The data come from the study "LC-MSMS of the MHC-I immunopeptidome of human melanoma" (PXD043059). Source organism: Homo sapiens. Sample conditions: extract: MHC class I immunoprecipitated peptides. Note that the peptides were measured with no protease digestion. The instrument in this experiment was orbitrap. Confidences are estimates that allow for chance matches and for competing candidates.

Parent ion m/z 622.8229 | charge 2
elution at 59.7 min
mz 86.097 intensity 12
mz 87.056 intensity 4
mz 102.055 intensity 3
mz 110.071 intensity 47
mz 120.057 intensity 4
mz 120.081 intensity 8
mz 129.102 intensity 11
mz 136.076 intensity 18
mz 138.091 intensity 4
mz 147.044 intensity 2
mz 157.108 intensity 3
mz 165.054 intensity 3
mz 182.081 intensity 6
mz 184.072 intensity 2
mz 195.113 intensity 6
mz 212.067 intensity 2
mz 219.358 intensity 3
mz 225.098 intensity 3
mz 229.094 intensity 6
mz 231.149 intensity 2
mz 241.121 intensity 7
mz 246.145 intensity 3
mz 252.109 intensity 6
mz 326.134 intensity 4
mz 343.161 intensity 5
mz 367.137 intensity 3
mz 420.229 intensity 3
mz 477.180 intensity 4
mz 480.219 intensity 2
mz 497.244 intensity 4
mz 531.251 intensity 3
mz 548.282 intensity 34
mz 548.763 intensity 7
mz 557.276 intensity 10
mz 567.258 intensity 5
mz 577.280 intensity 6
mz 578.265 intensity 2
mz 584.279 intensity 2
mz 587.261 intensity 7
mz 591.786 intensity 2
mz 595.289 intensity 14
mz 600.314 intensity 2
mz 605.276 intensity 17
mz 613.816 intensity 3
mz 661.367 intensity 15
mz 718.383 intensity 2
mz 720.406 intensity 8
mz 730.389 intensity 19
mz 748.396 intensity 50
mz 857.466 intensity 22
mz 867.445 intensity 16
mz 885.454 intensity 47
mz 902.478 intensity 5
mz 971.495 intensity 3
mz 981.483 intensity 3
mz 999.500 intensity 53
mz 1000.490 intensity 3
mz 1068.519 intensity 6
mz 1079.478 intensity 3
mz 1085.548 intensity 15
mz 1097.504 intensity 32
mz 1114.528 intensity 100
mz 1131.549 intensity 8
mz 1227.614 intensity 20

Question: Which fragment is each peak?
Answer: 246.15 = y2+; 497.24 = y4+; 584.28 = y5+; 548.28 = b4+; 661.37 = b5+; 748.40 = b6+; 885.45 = b7+; 999.50 = b8+; 557.28 = b9++; 343.16 = y3-NH3+; 480.22 = y4-NH3+; 567.26 = y5-NH3+; 531.25 = b4-NH3+; 730.39 = b6-H2O+; 867.45 = b7-H2O+; 981.48 = b8-H2O+; 548.76 = b9-NH3++; 720.41 = a6+; 857.47 = a7+; 613.82 = prec-H2O++; 225.10 = internal-SH; 229.09 = internal-NN; 252.11 = internal-HN; 86.10 = imm(L/I); 87.06 = imm(N); 110.07 = imm(H); 136.08 = imm(Y)

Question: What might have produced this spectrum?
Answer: RYLDLSHNNL
Estimated confidence: 99%

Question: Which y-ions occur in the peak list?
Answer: y2, y4 and y5.

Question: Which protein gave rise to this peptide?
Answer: Volume-regulated anion channel subunit LRRC8A (LRRC8A, Q8IWT6), residues 688 to 697.

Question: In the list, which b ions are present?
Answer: b4, b5, b6, b7, b8 and b9.

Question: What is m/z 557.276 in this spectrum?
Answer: mz=557.276; ion=b9++; description=the first 9 residues (RYLDLSHNN), charge 2+